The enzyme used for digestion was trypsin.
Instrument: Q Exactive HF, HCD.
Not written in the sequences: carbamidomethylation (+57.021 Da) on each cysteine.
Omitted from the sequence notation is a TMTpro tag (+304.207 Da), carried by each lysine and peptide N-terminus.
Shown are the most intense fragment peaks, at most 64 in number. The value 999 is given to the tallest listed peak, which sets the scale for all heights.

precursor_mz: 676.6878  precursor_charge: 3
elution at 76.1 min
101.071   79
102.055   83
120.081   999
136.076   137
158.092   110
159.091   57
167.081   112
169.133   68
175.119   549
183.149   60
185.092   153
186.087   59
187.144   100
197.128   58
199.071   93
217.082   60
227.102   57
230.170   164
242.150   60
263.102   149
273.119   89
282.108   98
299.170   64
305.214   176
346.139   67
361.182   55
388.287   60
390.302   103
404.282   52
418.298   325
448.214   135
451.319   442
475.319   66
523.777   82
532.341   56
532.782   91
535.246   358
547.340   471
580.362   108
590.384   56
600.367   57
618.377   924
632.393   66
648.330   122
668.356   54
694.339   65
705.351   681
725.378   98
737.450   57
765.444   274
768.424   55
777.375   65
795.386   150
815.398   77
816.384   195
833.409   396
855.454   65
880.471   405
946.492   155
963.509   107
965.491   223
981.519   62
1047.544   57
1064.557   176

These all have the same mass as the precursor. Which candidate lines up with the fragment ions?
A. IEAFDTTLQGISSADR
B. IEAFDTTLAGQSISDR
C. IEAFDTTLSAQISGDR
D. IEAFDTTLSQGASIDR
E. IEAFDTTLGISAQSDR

It's A: IEAFDTTLQGISSADR.

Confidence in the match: 99%
Explained peaks: imm Q = 101.071, imm E = 102.055, imm F = 120.081, y(1)-NH3 = 158.092, y(1) = 175.119, internal-QG = 186.087, internal-DT-H2O = 199.071, internal-DT = 217.082, internal-LQ = 242.150, internal-FD = 263.102, y(2)-NH3 = 273.119, internal-LQG = 299.170, tag ion = 305.214, y(3) = 361.182, a(1) = 390.302, b(1) = 418.298, y(4) = 448.214, y(5) = 535.246, b(2) = 547.340, a(3) = 590.384, b(3)-H2O = 600.367, b(3) = 618.377, y(6) = 648.330, y(7) = 705.351, a(4) = 737.450, b(4) = 765.444, y(8)-H2O = 815.398, y(8)-NH3 = 816.384, y(8) = 833.409, b(5) = 880.471, y(9) = 946.492, b(6)-H2O = 963.509, b(6) = 981.519, y(10) = 1047.544, b(7)-H2O = 1064.557